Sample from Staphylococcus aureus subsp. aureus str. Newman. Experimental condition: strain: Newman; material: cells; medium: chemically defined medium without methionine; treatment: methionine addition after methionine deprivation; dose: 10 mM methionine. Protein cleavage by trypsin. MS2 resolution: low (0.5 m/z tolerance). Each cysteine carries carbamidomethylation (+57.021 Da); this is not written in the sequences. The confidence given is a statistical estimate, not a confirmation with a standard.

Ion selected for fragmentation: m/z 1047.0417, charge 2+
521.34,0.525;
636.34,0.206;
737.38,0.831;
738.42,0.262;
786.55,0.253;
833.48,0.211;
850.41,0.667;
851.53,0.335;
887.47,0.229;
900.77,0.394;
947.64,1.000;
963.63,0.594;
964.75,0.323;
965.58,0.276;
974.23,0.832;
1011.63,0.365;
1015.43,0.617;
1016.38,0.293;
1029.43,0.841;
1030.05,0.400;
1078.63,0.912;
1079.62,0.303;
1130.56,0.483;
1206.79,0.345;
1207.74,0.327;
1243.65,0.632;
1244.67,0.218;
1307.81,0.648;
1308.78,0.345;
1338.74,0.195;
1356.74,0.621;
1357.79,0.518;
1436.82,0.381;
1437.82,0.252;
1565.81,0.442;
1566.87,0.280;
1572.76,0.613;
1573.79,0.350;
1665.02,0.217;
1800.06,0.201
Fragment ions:
- y(4), 521.34
- y(5), 636.34
- y(6), 737.38
- y(7), 850.41
- y(8), 963.63
- y(9), 1078.63
- y(10), 1206.79
- y(11), 1307.81
- y(12), 1436.82
- y(13), 1565.81
- y(14), 1665.02
- y(16)++, 947.64
- y(17)++, 1011.63
- b(7), 786.55
- b(8), 887.47
- b(9), 1015.43
- b(10), 1130.56
- b(11), 1243.65
- b(12), 1356.74
- b(14), 1572.76
- b(16), 1800.06
- b(17)++, 974.23
- b(12)-H2O, 1338.74
- y(6) 13C, 738.42
- y(7) 13C, 851.53
- y(8) 13C, 964.75
- b(9) 13C, 1016.38
- y(9) 13C, 1079.62
- y(10) 13C, 1207.74
- b(11) 13C, 1244.67
- y(11) 13C, 1308.78
- b(12) 13C, 1357.79
- y(12) 13C, 1437.82
- y(13) 13C, 1566.87
- b(14) 13C, 1573.79
Potential peptides:
1. AKNDVEETKDIITDNLFK - 99%
Molecular formula: C91H149N23O33
Calculated mass: 2092.0688 Da
Matched intensity: 88%
Backbone bonds with an ion: 15 of 17
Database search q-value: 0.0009
Source protein: Septation ring formation regulator EzrA (ezrA, A6QHQ1)
Measured neutral mass: 2092.069 Da
Order taken from the database: N3-D4, N15-L16